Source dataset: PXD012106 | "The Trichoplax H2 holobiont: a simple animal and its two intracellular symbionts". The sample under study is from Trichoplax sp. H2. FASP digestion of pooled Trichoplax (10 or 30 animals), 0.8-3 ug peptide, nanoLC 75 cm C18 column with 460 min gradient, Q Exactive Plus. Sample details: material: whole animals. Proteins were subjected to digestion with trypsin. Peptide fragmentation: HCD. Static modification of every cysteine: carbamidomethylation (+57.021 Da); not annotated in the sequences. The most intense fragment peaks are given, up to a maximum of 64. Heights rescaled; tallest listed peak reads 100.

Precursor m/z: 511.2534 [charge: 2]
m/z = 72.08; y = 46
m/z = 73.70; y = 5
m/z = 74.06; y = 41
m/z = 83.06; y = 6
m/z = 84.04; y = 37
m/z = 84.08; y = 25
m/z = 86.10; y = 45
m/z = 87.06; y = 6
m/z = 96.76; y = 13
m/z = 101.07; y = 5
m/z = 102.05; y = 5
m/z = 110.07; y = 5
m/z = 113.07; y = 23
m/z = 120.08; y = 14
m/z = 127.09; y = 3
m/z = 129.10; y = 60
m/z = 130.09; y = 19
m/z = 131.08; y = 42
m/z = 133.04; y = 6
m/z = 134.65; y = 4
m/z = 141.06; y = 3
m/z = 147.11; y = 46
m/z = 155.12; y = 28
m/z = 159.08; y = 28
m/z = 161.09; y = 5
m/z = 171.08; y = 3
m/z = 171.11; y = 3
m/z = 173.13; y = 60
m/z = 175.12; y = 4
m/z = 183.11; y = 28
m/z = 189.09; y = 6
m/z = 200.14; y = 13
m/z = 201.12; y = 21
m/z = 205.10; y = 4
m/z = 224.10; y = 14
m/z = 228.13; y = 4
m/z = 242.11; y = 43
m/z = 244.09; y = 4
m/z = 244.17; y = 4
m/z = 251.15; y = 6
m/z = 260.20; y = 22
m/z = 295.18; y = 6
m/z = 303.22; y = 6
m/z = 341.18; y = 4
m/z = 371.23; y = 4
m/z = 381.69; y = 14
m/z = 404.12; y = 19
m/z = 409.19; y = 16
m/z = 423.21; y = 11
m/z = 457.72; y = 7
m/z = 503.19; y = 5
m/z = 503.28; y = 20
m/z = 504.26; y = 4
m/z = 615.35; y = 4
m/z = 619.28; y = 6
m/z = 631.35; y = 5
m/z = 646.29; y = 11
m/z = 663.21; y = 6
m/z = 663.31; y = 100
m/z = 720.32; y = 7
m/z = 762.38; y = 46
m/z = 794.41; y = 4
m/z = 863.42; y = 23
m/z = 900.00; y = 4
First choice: ASTVCNEIK (0.99)
Modifications: only the fixed ones
Formula: C41H72N12O16S
Error: +1.2 ppm
Bond coverage: 6 of 8
Observed mass: 1020.492 Da
Residues the ladder does not order: A1-S2, N6-E7
What each peak is: y(1) (147.11), y(2) (260.20), y(4) (503.28), y(5) (663.31), y(6) (762.38), y(6)++ (381.69), y(7) (863.42), b(2) (159.08), y(1)-H2O (129.10), y(1)-NH3 (130.09), y(3)-H2O (371.23), y(5)-NH3 (646.29), y(7)-H2O++ (423.21), b(2)-H2O (141.06), b(3)-H2O (242.11), b(4)-H2O (341.18), a(2) (131.08), int. ST-CO (161.09), int. ST-H2O (171.08), int. TV-CO (173.13), int. TV-H2O (183.11), int. ST (189.09), int. TV (201.12), int. NE (244.09), int. CNE (404.12), int. VCNE (503.19), V immonium (72.08), T immonium (74.06), E-H2O immonium (84.04), K-NH3 immonium (84.08), L/I immonium (86.10), N immonium (87.06), E immonium (102.05), C(cam) immonium (133.04)